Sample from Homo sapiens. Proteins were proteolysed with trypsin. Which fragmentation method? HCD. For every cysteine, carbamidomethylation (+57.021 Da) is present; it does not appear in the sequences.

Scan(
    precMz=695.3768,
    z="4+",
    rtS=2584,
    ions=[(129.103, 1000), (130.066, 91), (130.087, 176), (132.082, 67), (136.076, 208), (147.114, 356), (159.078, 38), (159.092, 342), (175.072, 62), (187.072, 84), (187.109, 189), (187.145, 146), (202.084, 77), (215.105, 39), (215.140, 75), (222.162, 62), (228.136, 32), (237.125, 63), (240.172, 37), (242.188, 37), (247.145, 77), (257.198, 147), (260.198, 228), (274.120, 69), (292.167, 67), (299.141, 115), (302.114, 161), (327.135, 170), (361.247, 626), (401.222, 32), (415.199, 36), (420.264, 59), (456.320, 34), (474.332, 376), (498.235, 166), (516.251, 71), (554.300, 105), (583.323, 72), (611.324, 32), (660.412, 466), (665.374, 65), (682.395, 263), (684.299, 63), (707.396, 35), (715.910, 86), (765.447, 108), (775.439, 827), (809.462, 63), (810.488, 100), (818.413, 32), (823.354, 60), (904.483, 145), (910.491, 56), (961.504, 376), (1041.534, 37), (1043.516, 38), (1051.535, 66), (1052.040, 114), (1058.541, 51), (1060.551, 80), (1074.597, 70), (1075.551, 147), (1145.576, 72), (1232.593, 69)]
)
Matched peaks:
147.11  y1 +K
260.20  y2 +I
361.25  y3 +T
474.33  y4 +I
660.41  y5 +W
775.44  y6 +D
904.48  y7 +E
961.50  y8 +G
1075.55  y9 +N
257.20  b2 +KK
129.10  b2 2+
420.26  b3 +Y
583.32  b4 +Y
292.17  b4 2+
682.40  b5 +V
228.14  b5 3+
810.49  b6 +K
1074.60  b8 +TY
715.91  b11 2+ +KID
765.45  b12 2+ +V
130.09  y1-NH3
242.19  y2-H2O
456.32  y4-H2O
1232.59  y11-NH3
240.17  b2-NH3
665.37  b5-NH3
707.40  b11-NH3 2+
1051.54  b18-NH3 2+
159.08  internal GE-CO
175.07  internal SS
187.07  internal GE
187.11  internal VS
187.15  internal IT-CO
202.08  internal SN
215.11  internal DV
215.14  internal IT
274.12  internal DW-CO
299.14  internal YY-CO
302.11  internal DW
327.14  internal YY
401.22  internal WIT
415.20  internal DWI
516.25  internal DWIT
554.30  internal KYYV
136.08  Imm-Y
159.09  Imm-W
1052.04  b18-NH3 2+ 13C
Match: KKYYVKTYKIDVSSNGEDWITIK, probability 99%
Modified residues: none | Calculated monoisotopic mass: 2777.4640 Da | Precursor mass error: +5.1 ppm | Explained intensity: 88% | Protein match: Neuropilin-1 (NRP1, O14786) | Position in protein: 351-373 | Species: Homo sapiens | Order not fixed by the main ion series: T7-Y8, K9-D11